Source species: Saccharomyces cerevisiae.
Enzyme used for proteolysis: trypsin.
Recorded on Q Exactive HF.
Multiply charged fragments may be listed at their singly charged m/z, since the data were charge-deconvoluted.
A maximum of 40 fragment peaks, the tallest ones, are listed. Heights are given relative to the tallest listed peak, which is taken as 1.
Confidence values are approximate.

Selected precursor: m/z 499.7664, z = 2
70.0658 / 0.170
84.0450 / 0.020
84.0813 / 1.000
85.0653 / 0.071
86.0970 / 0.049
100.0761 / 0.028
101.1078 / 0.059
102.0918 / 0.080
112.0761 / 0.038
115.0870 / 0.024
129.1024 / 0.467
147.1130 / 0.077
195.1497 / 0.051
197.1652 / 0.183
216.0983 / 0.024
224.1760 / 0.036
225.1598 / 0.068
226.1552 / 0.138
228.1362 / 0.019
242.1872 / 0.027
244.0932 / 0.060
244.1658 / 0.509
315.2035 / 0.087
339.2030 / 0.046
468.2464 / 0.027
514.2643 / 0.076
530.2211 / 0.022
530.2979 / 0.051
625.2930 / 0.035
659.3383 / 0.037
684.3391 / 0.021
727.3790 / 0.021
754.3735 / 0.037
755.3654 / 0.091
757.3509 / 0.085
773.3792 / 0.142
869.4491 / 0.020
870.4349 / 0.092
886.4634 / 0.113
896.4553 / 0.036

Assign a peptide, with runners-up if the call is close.
LNAQEQAPK, 95%

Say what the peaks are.
147.1130  y1 +K
244.1658  y2 +P
315.2035  y3 +A
228.1362  b2 +LN
684.3391  b6
755.3654  b7 +A
129.1024  y1-H2O
226.1552  y2-H2O
754.3735  y7-NH3
727.3790  a7
70.0658  P immonium
84.0450  E-H2O immonium
84.0813  K-NH3 immonium
86.0970  L/I immonium
101.1078  K immonium